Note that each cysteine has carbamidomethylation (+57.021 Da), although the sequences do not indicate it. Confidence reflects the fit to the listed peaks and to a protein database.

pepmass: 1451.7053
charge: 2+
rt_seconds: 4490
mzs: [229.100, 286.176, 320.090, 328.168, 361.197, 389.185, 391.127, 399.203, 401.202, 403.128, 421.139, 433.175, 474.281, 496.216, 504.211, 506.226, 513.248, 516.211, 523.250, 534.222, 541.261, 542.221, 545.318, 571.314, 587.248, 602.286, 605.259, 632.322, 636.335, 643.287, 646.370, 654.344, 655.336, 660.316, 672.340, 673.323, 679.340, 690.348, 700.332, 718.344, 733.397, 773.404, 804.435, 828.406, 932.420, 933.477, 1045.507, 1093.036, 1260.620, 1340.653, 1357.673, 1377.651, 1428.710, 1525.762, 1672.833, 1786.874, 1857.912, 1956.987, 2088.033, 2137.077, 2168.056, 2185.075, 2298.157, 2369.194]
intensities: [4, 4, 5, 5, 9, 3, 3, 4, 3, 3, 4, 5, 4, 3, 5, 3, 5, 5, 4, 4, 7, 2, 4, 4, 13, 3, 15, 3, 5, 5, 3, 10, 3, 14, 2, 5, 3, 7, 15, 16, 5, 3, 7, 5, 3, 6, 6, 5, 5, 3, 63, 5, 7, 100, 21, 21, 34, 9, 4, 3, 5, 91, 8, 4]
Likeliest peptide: GM[Oxidation]DTLALPMVANFPAPPTEEASTAIWR
Est. probability: 99%
PTMs: oxidation on M2; Elemental formula: C129H200N32O40S2; Matched intensity: 90%; From protein: Soluble lytic murein transglycosylase SdpA (sdpA, A0A0H3C7P1); Position in protein: 279-305; Precursor neutral mass: 2901.396 Da; Order not shown by the fragments: G1-D3, P17-E19, W26-R27
Fragment assignments:
y2	361.197
y3	474.281
y4	545.318
y5	646.370
y6	733.397
y7	804.435
y8	933.477
y11	1260.620
y12	1357.673
y13	1428.710
y14	1525.762
y15	1672.833
y16	1786.874
y17	1857.912
y18	1956.987
y19	2088.033
y20	2185.075
y20++	1093.036
y21	2298.157
y22	2369.194
b3	320.090
b4	421.139
b5	534.222
b6	605.259
b7	718.344
b10	1045.507
b13	1377.651
y12-NH3	1340.653
y15-NH3++	828.406
y20-NH3	2168.056
b4-H2O	403.128
b5-H2O	516.211
b6-CH4SO	541.261
b6-H2O	587.248
b7-CH4SO	654.344
b7-H2O	700.332
a5	506.226
a7	690.348
int PM	229.100
int TLA	286.176
int PMV	328.168
int PMVA	399.203
int DTLA	401.202
int PMVAN	513.248
int PMVANF	660.316

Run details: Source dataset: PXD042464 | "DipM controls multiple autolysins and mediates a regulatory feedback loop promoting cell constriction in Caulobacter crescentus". The biological material was derived from Caulobacter vibrioides. Sample conditions: strain: NA1000 derivative; material: cells; extract: anti-FLAG co-immunoprecipitation after formaldehyde crosslinking. enzyme=trypsin. The fragmentation method was HCD, and the measurements were made on Q Exactive Plus.